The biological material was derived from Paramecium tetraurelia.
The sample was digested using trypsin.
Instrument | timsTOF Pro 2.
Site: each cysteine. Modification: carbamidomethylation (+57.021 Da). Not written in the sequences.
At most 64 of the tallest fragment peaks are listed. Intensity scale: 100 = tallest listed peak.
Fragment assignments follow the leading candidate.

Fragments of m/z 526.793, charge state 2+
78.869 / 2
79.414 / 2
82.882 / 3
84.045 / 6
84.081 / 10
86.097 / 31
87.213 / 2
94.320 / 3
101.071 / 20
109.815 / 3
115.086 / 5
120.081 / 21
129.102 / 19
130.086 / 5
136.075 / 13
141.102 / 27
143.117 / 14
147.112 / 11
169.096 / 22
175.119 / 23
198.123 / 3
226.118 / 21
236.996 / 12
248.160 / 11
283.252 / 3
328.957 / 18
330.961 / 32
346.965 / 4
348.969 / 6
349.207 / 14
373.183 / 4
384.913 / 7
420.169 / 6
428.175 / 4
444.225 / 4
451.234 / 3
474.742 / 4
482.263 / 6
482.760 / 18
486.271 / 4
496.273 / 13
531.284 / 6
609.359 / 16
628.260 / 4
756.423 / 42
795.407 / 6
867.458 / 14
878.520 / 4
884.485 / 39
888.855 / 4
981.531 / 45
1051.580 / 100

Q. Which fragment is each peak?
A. {"y1": 147.112, "y2": 248.160, "y3": 349.207, "y4": 496.273, "y5": 609.359, "y6": 756.423, "y7": 884.485, "y8": 981.531, "b2": 169.096, "b4": 444.225, "y1-H2O": 129.102, "y1-NH3": 130.086, "y7-NH3": 867.458, "y8-H2O^2+": 482.263, "y8-NH3^2+": 482.760, "a2": 141.102, "int(PQ-CO)": 198.123, "int(PQ)": 226.118, "int(PQF)": 373.183, "int(PQFL)": 486.271, "Imm-Q-NH3": 84.045, "Imm-K-NH3": 84.081, "Imm-L/I": 86.097, "Imm-Q": 101.071, "Imm-F": 120.081}

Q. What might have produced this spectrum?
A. APQFLFTTK - 99%

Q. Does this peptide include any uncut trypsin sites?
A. The peptide contains none.